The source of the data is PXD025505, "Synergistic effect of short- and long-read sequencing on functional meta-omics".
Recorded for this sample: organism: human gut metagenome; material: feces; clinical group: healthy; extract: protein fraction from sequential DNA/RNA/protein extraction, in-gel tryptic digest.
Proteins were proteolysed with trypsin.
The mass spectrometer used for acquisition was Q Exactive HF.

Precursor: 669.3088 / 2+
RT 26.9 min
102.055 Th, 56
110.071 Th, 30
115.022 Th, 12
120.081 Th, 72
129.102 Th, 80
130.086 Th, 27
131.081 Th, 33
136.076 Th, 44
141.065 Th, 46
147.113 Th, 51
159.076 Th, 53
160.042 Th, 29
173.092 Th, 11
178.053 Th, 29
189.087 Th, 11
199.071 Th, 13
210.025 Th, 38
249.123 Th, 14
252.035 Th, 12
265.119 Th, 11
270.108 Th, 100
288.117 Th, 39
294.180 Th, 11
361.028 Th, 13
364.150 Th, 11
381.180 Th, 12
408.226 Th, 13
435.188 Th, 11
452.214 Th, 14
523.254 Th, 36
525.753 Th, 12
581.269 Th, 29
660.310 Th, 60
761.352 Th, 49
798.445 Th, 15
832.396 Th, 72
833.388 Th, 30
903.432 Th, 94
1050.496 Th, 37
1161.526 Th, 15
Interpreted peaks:
m/z 270.108: b3-H2O
m/z 903.432: y8
m/z 129.102: y1-H2O
m/z 120.081: imm. F
m/z 832.396: y7
m/z 660.310: y5
m/z 102.055: imm. E
m/z 159.076: b2
m/z 147.113: y1
m/z 761.352: y6
m/z 141.065: b2-H2O
m/z 288.117: b3
m/z 1050.496: y9
m/z 523.254: y4
m/z 131.081: a2
m/z 110.071: imm. H
m/z 581.269: y10-H2O++
m/z 130.086: y1-NH3
m/z 1161.526: y10-H2O
m/z 452.214: y8++
m/z 408.226: y3
m/z 525.753: y9++
m/z 381.180: y6++
m/z 364.150: SEF internal
m/z 435.188: b4
m/z 173.092: AT internal
m/z 294.180: y2
Hits:
1) ASEFAATHDNFK | confident
PTMs: none | Chemical formula: C59H84N16O20 | Mass error: -1.3 ppm | Share of listed intensity explained: 80% | Bonds covered: 10 of 11 | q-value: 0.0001 | Order not shown by the fragments: A1-S2